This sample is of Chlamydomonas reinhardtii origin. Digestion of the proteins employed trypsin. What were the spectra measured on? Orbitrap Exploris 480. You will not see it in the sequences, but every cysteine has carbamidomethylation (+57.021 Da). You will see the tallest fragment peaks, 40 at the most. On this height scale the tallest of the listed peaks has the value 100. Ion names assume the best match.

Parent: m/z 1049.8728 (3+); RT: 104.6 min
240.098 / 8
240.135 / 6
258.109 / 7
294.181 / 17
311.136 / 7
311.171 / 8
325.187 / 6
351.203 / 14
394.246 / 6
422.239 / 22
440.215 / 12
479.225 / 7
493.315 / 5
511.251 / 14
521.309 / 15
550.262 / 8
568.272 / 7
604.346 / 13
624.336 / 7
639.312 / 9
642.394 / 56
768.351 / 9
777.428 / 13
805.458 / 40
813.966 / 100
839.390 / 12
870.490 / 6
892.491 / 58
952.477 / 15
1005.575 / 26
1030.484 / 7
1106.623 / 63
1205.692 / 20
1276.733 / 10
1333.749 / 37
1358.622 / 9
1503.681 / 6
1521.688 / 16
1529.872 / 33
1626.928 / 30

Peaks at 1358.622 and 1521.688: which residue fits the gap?
For a gap of 163.066, the match is tyrosine (Y), with residue mass 163.063.

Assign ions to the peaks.
642.394: y6; 805.458: y7 +Y; 892.491: y8 +S; 1005.575: y9 +L; 1106.623: y10 +T; 1205.692: y11 +V; 1276.733: y12 +A; 1333.749: y13 +G; 1529.872: y15 +PV; 1626.928: y16 +P; 813.966: y16 2+; 258.109: b2 +EQ; 568.272: b6; 639.312: b7 +A; 768.351: b8 +E; 839.390: b9 +A; 952.477: b10 +L; 1358.622: b14; 1521.688: b15 +Y; 240.098: b2-H2O; 311.136: b3-H2O; 479.225: b5-H2O; 550.262: b6-H2O; 1503.681: b15-H2O; 240.135: internal APA; 294.181: internal PPV; 311.171: internal APAA; 325.187: internal PVGA; 351.203: internal PPVG; 422.239: internal PPVGA; 440.215: internal PAAAE; 511.251: internal PAAAEA; 521.309: internal PPVGAV

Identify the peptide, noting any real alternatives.
* EQAPAAAEALGSFDYPPVGAVTLSYPLSAVR | very strong, 99%

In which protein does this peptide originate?
Protoporphyrinogen oxidase (Ppx1, Q9ZTA7), residues 372 to 402.